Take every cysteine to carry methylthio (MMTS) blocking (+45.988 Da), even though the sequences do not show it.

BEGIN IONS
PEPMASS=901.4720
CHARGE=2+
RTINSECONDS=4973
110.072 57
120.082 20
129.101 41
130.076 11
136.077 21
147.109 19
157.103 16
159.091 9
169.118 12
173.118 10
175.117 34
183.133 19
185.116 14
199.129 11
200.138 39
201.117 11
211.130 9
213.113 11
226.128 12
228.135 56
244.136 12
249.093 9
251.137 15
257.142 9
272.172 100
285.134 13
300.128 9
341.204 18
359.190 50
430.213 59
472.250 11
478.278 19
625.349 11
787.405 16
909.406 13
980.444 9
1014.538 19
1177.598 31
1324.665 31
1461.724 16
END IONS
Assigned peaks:
175.117 → y_1
787.405 → y_7
1014.538 → y_9
1177.598 → y_10
1324.665 → y_11
1461.724 → y_12
228.135 → b_2
478.278 → b_4
625.349 → b_5
200.138 → a_2
257.142 → internal HF-CO
285.134 → internal HF
110.072 → imm(H)
120.082 → imm(F)
136.077 → imm(Y)
Proposed peptides: {"NIIHFYNLANQAVER": "99%"}
PTMs: none
Calculated monoisotopic mass: 1800.9271 Da
Precursor error: +1.3 ppm
Explained intensity: 44%
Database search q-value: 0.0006

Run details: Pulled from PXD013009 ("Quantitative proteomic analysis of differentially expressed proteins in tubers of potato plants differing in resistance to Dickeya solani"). Biological source: Solanum tuberosum. The study compares tuber proteomes of potato cultivars and diploid Solanum hybrid clones that are highly resistant or susceptible to the soft-rot bacterium Dickeya solani. Tubers were wounded and inoculated with bacteria, mock-inoculated with water, or left intact, and sampled 8 hours later for label-free proteomics. Experimental condition: material: tuber tissue. Peptides were produced with trypsin as the protease. Note that the instrument was Q Exactive.